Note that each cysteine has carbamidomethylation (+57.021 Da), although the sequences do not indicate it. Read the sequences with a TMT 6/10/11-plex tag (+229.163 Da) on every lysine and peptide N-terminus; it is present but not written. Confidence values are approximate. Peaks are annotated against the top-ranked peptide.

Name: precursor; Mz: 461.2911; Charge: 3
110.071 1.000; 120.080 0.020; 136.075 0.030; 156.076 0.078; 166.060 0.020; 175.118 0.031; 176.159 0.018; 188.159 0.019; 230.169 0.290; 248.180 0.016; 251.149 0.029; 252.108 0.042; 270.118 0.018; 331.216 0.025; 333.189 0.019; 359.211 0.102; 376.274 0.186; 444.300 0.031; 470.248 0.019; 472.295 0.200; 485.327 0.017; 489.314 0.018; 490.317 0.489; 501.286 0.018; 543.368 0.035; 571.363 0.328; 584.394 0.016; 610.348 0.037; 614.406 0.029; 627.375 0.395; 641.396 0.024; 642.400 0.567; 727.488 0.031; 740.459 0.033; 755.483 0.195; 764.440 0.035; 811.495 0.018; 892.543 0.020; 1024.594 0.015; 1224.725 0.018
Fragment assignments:
imm H: 110.071
b4: 642.400
y2: 490.317
y3: 627.375
b3: 571.363
whole tag: 230.169
b2: 472.295
b5: 755.483
y1: 376.274
b1: 359.211
internal HN: 252.108
y3-NH3: 610.348
a3: 543.368
y4: 740.459
a5: 727.488
a2: 444.300
internal LH: 251.149
a4: 614.406
a1: 331.216
b6: 892.543
y5: 811.495
Assignment: ELVALHNK - 99%
Chemical formula: C57[13C]8H110N14[15N]2O16
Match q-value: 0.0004

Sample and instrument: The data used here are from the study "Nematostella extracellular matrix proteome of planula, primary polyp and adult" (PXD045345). The sample is from Nematostella vectensis. Sample conditions: material: decellularized mesoglea (extracellular matrix). Proteins were subjected to digestion with trypsin. Note that the instrument was Q Exactive.